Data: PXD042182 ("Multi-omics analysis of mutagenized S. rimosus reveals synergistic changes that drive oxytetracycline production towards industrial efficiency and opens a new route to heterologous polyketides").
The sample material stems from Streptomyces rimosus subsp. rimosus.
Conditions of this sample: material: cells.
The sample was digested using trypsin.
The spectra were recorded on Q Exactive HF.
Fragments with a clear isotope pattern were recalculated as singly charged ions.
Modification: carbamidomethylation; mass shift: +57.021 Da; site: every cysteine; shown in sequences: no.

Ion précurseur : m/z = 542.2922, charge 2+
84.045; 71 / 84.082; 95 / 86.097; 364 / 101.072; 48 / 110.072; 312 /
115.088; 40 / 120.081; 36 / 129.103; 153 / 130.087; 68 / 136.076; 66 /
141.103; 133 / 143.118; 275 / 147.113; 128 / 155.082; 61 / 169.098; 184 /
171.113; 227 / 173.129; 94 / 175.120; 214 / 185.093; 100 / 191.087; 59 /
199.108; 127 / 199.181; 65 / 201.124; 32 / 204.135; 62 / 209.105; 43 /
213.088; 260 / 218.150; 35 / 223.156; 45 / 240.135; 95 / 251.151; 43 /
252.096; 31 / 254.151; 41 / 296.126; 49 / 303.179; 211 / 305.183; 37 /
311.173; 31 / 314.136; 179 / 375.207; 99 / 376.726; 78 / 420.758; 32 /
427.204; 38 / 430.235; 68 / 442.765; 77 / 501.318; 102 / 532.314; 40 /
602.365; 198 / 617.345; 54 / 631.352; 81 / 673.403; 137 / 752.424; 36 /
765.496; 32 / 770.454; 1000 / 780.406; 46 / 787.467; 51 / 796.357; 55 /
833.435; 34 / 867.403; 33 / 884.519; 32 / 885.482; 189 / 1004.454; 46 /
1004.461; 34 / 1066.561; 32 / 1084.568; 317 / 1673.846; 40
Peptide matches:
1. TPDPATAAAIR, 99%
Molecular formula: C46H78N14O16
Backbone bonds with an ion: 6 of 10
Protein match: Dipeptide transport system permease protein DppB (dppB5, A0ABY3YZD7)
Protein positions: 42-52
Species: Streptomyces rimosus
Measured neutral mass: 1082.570 Da
Matched peaks: {"Imm-L/I": 86.10, "int(PA-CO)": 141.10, "int(PA)": 169.10, "a2": 171.11, "y1": 175.12, "int(PD-CO)": 185.09, "b2": 199.11, "int(PD)": 213.09, "b3-H2O": 296.13, "b3": 314.14, "y8-H2O^2": 376.73, "y5": 501.32, "y6": 602.37, "y7": 673.40, "y8": 770.45, "y9": 885.48}